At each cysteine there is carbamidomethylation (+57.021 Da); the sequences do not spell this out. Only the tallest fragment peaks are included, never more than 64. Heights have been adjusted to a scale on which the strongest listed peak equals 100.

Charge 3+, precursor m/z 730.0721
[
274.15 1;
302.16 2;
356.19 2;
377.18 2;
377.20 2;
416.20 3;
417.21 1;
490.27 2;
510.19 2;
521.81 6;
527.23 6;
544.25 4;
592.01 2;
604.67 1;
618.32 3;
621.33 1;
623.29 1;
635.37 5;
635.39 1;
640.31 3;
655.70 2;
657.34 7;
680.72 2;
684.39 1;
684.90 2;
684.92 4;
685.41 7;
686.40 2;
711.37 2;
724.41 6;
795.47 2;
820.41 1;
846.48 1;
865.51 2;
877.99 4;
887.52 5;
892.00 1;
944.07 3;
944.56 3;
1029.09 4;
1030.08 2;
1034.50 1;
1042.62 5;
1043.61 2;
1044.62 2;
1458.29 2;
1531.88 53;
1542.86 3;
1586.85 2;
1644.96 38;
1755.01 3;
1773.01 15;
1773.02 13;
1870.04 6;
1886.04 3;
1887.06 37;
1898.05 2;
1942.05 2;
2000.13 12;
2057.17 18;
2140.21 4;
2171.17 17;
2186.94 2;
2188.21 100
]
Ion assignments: 377.20 (y3 +ETK), 846.48 (y7), 1042.62 (y9 +PV), 521.81 (y9^2), 635.37 (y11^2 +NL), 684.90 (y12^2 +V), 1531.88 (y13 +Y), 1644.96 (y14 +I), 1773.01 (y15 +Q), 1887.06 (y16 +N), 2000.13 (y17 +I), 2057.17 (y18 +G), 1029.09 (y18^2), 686.40 (y18^3), 302.16 (b3 +MGI), 416.20 (b4 +N), 544.25 (b5 +Q), 657.34 (b6 +I), 820.41 (b7 +Y), 1755.01 (y15-H2O), 1870.04 (y16-NH3), 527.23 (b5-NH3), 640.31 (b6-NH3), 724.41 (precursor-NH3^3), 2188.21 (precursor), 356.19 (INQ internal), 377.18 (YVN internal)
Suggested sequence: MGINQIYVNLPVKDILETK
Est. probability: 99%
Next best: none
Molecular formula: C99H166N24O29S | Calculated mass: 2187.1973 Da

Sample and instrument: Derived from Chryseobacterium nematophagum. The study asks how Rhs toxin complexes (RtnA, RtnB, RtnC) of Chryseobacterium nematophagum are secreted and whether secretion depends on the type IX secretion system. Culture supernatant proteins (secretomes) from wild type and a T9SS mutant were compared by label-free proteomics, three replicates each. Sample details: material: culture supernatant (secreted proteins); genotype: wild type; time: overnight culture; extract: TCA precipitation. Protein digestion was performed with trypsin. Instrument of acquisition: timsTOF HT.